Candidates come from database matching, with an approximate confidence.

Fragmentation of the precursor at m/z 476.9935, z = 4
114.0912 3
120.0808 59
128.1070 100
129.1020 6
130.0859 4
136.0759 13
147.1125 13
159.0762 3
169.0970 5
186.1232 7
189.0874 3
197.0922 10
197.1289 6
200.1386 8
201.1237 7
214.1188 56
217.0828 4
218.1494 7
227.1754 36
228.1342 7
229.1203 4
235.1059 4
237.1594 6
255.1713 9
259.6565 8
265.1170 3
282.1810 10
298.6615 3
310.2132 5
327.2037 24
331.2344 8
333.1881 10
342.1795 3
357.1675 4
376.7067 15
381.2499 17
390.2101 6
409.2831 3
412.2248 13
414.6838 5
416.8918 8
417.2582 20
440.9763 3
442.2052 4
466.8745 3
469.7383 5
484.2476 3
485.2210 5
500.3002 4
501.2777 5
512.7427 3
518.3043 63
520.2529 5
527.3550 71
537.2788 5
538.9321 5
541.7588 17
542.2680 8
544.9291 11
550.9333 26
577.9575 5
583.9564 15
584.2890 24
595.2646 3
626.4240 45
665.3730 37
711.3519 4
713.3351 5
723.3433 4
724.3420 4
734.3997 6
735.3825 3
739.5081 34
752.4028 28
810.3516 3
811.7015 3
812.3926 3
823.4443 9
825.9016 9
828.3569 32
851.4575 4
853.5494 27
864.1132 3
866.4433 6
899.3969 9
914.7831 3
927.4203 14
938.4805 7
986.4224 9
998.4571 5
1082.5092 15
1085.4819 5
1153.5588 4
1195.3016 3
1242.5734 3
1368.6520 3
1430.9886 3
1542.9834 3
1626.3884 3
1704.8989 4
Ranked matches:
1) [+42.0106]-LVYREYTDASFTNRK, probability 99%
PTMs: acetylation on the N-terminus
Monoisotopic mass: 1903.9428 Da
Backbone bonds with an ion: 10 of 14
Protein: Ceruloplasmin (CP, P00450)
Residues: 423-437
Precursor neutral mass: 1903.945 Da
Order taken from the database: Y3-Y6, N13-R14
Peaks accounted for: 147.1125 y1, 417.2582 y3, 518.3043 y4, 259.6565 y4^2, 665.3730 y5, 333.1881 y5^2, 752.4028 y6, 376.7067 y6^2, 823.4443 y7, 412.2248 y7^2, 938.4805 y8, 469.7383 y8^2, 520.2529 y9^2, 825.9016 y13^2, 550.9333 y13^3, 583.9564 y14^3, 255.1713 b2, 866.4433 b6, 484.2476 b7^2, 1082.5092 b8, 541.7588 b8^2, 1153.5588 b9, 129.1020 y1-18, 130.0859 y1-17, 500.3002 y4-18, 501.2777 y4-17, 734.3997 y6-18, 735.3825 y6-17, 237.1594 b2-18, 128.1070 a1, 227.1754 a2, 159.0762 internal AS, 189.0874 internal TD-28, 217.0828 internal TD, 235.1059 internal SF, 265.1170 internal YT, 120.0808 immonium F, 136.0759 immonium Y, 584.2890 y14^3+i

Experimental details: The origin of the sample is Homo sapiens. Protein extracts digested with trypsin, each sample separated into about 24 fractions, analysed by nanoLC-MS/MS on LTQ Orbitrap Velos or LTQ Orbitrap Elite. Digestion enzyme: trypsin. Fragmentation was carried out by HCD.